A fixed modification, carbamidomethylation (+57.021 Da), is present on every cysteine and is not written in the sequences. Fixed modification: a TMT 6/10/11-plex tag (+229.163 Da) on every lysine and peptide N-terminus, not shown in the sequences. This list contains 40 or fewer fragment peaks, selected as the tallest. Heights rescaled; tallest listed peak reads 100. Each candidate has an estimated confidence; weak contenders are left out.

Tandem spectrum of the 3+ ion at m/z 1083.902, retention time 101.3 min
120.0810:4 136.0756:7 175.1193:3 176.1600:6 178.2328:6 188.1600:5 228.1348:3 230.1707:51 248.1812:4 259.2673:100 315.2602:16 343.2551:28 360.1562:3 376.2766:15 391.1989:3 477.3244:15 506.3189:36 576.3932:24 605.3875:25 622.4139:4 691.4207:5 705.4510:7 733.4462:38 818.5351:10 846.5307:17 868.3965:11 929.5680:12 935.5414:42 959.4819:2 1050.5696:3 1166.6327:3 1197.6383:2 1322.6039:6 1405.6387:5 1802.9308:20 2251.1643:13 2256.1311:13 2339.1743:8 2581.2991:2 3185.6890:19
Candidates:
  LYVQIM(ox)PLEDANTYRFDPFDVTK - 99%
Modifications: oxidation on M6
Molecular formula: C144[13C]8H231N31[15N]2O43S
Calculated monoisotopic mass: 3248.6833 Da
Explained intensity: 67%
Cleavages seen: 14 of 22
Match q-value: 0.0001
Protein match: Vegetative catalase (katA, P26901)
Position in protein: 258-280
Neutral mass: 3248.684 Da
Residues whose order the peaks leave open: M6-E9, A11-R15, P18-F19
Fragment annotation:
F immonium 120.0810
Y immonium 136.0756
int(VQ) 228.1348
tag ion 230.1707
a1 315.2602
b1 343.2551
int(FDP) 360.1562
y1 376.2766
int(YVQ) 391.1989
y2 477.3244
b2 506.3189
y3 576.3932
b3 605.3875
y4 691.4207
a4 705.4510
b4 733.4462
a5 818.5351
b5 846.5307
b6-CH4SO 929.5680
y6 935.5414
y14(2+) 959.4819
y7 1050.5696
y8 1197.6383
y13 1802.9308
b17-CH4SO 2251.1643

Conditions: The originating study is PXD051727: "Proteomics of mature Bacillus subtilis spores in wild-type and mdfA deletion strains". The sample derives from Bacillus subtilis PY79. Enzymatic digestion was performed using trypsin. Analysis was carried out on Orbitrap Fusion.